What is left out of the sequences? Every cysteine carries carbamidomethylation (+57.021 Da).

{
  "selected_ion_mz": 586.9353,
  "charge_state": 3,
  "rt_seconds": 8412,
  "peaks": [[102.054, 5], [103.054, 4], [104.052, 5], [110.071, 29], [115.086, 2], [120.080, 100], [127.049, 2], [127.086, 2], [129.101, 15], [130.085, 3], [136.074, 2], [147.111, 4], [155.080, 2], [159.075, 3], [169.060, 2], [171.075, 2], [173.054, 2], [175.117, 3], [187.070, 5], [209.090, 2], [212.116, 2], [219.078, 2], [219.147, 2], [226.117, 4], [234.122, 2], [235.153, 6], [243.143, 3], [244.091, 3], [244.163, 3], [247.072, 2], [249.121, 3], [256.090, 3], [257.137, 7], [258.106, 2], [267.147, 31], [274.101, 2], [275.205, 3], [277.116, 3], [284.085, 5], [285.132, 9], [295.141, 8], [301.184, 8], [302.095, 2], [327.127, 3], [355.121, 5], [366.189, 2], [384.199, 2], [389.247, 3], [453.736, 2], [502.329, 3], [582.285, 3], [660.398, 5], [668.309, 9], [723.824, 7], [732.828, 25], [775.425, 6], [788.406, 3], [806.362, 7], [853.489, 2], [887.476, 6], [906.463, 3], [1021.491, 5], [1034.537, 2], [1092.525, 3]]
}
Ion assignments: y1 +K at 147.11 | y2 +K at 275.21 | y3 +N at 389.25 | y4 +L at 502.33 | y6 +SA at 660.40 | y7 +D at 775.43 | y8 +M at 906.46 | y8++ at 453.74 | y9 +D at 1021.49 | y10 +A at 1092.53 | y11++ +A at 582.29 | y13++ +GD at 668.31 | y14++ +E at 732.83 | y15++ +F at 806.36 | b2 +FF at 295.14 | y1-H2O at 129.10 | y1-NH3 at 130.09 | y14-H2O++ at 723.82 | a2 at 267.15 | internal SA at 159.08 | internal EG-H2O at 169.06 | internal GD at 173.05 | internal EG at 187.07 | internal DM-CO at 219.08 | internal NK at 243.14 | internal GDA at 244.09 | internal DM at 247.07 | internal FE-CO at 249.12 | internal DSA-H2O at 256.09 | internal DAA at 258.11 | internal DSA at 274.10 | internal FE at 277.12 | internal EGD-H2O at 284.09 | internal EGD at 302.10 | imm. E at 102.05 | imm. M at 104.05 | imm. F at 120.08
First choice: FFEGDAADMDSALNKK (90%)
Mods: none
Calculated mass: 1757.7931 Da
Mass error: -5.1 ppm
Cleavages seen: 13 of 15
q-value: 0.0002
Taxon: Brugia malayi
Order not shown by the fragments: G4-D5, S11-A12

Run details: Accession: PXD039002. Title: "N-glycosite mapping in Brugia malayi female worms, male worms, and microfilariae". Source species: Brugia malayi. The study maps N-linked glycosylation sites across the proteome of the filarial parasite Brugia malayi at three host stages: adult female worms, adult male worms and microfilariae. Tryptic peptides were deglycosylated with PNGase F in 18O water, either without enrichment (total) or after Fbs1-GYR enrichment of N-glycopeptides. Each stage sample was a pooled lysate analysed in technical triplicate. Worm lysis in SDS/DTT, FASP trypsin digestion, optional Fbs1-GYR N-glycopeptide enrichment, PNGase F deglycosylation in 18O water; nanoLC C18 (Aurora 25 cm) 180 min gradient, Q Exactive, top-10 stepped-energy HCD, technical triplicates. The sample: material: whole worms; time: adult male; treatment: PNGase F deglycosylation in 18O water; extract: total tryptic peptides (no enrichment). Enzyme: trypsin. Instrument: Q Exactive.